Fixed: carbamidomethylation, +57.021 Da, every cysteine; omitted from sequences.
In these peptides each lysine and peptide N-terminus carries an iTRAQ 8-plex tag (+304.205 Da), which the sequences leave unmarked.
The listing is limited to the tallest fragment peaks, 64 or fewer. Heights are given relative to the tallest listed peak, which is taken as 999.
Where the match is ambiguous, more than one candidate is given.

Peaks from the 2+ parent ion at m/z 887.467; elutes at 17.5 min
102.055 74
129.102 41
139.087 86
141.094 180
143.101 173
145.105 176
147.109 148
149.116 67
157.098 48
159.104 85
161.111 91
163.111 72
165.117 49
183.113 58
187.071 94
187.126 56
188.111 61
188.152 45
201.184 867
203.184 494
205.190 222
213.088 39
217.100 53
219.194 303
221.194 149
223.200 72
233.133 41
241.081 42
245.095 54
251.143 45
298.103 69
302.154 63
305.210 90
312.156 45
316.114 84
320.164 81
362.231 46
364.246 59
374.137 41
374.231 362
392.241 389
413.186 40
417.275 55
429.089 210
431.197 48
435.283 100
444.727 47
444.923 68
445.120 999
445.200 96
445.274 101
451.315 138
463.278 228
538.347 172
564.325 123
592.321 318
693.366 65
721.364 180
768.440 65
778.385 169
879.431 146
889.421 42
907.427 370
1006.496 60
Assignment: SAEEGEVTESK [0.99]
Calculated monoisotopic mass: 1772.9253 Da | Intensity explained: 33% | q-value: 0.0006
Ion assignments: y1 +K (451.315) | y2 +S (538.347) | y4 +TE (768.440) | b1 +S (392.241) | b2 +A (463.278) | b3 +E (592.321) | b4 +E (721.364) | b5 +G (778.385) | b6 +E (907.427) | b7 +V (1006.496) | b2-H2O (445.274) | b6-H2O (889.421) | a1 (364.246) | a2 (435.283) | a3 (564.325) | a4 (693.366) | a6 (879.431) | internal EEG-H2O (298.103) | internal EEG (316.114) | imm. E (102.055) | cleaved tag (305.210)

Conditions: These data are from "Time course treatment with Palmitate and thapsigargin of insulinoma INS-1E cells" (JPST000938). Biological source: Rattus rattus. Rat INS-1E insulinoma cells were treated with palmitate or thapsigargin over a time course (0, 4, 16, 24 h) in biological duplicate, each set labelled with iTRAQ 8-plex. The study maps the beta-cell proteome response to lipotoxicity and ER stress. Conditions of this sample: material: INS-1E insulinoma cells; strain: INS-1E. Proteins were digested with trypsin. Setup: LTQ Orbitrap Velos, HCD.